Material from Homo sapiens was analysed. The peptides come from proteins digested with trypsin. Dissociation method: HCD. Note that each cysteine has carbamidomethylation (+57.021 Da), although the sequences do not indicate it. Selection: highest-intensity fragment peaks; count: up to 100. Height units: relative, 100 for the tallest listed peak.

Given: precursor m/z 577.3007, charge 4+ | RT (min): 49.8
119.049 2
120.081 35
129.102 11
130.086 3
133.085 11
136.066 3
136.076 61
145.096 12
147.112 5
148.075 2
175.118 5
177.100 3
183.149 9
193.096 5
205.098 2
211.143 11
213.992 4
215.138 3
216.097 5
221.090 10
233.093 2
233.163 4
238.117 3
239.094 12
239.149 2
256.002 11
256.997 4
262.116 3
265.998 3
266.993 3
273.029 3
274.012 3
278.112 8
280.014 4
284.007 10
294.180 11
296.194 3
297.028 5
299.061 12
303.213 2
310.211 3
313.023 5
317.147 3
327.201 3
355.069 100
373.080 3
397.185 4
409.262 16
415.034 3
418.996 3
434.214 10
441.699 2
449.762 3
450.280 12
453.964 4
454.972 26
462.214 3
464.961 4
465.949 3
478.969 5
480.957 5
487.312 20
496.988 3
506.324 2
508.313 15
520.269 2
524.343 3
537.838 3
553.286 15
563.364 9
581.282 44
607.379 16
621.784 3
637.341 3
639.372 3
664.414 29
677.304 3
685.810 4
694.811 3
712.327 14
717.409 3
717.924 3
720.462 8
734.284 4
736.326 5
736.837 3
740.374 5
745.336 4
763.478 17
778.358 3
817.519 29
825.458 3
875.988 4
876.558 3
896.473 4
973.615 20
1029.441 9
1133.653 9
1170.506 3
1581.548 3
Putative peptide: RYGGFM(+15.99)TSEKSQTPLVTLFK - 99%
Chemical formula: C104H164N26O31S
Monoisotopic mass: 2305.1777 Da
Precursor mass error: -1.7 ppm
Intensity explained: 38%
Source protein: Pro-opiomelanocortin (POMC, P01189)
Protein positions: 236-255
Order not fixed by the main ion series: R1-G4, M6-K10, S11-Q12, T17-L18
Fragment annotation: 147.112: y1, 294.180: y2, 508.313: y4, 607.379: y5, 720.462: y6, 817.519: y7, 409.262: y7^2+, 1133.653: y10, 434.214: b4, 581.282: b5, 694.811: b12^2+, 745.336: b13^2+, 129.102: y1-H2O, 130.086: y1-NH3, 621.784: b11-H2O^2+, 685.810: b12-H2O^2+, 736.326: b13-H2O^2+, 553.286: a5, 262.116: int(GGF), 278.112: int(YGG), 310.211: int(PLV), 524.343: int(PLVTL), 120.081: immonium F, 136.076: immonium Y